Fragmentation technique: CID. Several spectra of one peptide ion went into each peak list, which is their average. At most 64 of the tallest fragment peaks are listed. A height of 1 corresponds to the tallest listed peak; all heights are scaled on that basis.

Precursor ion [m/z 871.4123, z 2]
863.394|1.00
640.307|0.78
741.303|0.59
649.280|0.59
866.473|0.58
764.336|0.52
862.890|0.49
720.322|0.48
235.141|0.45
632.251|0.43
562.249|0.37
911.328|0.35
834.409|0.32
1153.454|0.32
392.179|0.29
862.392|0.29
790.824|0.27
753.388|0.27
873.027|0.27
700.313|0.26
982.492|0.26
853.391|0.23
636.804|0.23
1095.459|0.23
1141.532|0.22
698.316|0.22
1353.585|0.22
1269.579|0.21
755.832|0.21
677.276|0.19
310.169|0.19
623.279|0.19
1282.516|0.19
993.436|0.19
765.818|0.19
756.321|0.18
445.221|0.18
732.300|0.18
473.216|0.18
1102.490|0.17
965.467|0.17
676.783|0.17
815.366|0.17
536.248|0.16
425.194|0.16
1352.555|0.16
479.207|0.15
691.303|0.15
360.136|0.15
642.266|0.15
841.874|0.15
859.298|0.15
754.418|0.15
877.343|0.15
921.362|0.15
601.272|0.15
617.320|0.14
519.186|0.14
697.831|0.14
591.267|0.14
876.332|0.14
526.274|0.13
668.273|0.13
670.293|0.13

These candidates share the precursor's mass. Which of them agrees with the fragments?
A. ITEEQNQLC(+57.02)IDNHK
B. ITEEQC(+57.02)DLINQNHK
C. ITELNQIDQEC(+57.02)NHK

ITEEQC(+57.02)DLINQNHK, option B.

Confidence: firm
Peak assignments: int TEE 360.136, a4 445.221, b4 473.216, y4 526.274, b5 601.272, y5-NH3 623.279, y5 640.307, y11-NH3^2 691.303, y6 753.388, y12-NH3^2 755.832, y12-NH3^2 M+1 756.321, y12^2 764.336, b7-NH3 859.298, parent-H2O^2 862.392, parent-NH3^2 862.890, parent-NH3^2 M+1 863.394, y7 866.473, b7 876.332, b7 M+1 877.343, b9 1102.490, y9 1141.532, y10 1269.579